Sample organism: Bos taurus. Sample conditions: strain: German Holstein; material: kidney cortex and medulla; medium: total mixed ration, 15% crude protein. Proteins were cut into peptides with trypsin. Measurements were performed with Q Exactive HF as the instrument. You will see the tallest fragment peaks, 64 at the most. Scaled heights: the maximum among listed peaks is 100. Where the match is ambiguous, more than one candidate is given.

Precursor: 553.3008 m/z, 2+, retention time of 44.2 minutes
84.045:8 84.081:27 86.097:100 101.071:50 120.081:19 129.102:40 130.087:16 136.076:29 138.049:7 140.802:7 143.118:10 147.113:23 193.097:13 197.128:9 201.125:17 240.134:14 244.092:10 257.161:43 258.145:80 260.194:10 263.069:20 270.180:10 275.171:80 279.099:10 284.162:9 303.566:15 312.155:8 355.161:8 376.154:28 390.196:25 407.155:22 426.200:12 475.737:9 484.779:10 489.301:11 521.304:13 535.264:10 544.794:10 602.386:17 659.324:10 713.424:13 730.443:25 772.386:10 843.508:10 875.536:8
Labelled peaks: 84.045 is Imm-Q-NH3; 84.081 is Imm-K-NH3; 86.097 is Imm-L/I; 101.071 is Imm-Q; 129.102 is y1-H2O; 130.087 is y1-NH3; 147.113 is y1; 260.194 is y2; 263.069 is b2; 312.155 is b3-CH4SO; 376.154 is b3; 489.301 is y4; 602.386 is y5; 713.424 is y6-NH3; 730.443 is y6
Peptide: M[+15.9949]DIQLTQLK, probability 99%
PTMs: oxidation on M1; Elemental formula: C47H84N12O16S; Calculated mass: 1104.5849 Da; Mass error: +1.9 ppm; Share of listed intensity explained: 42%; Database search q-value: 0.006; Taxon: Bos taurus; Order not shown by the fragments: M1-D2, T6-Q7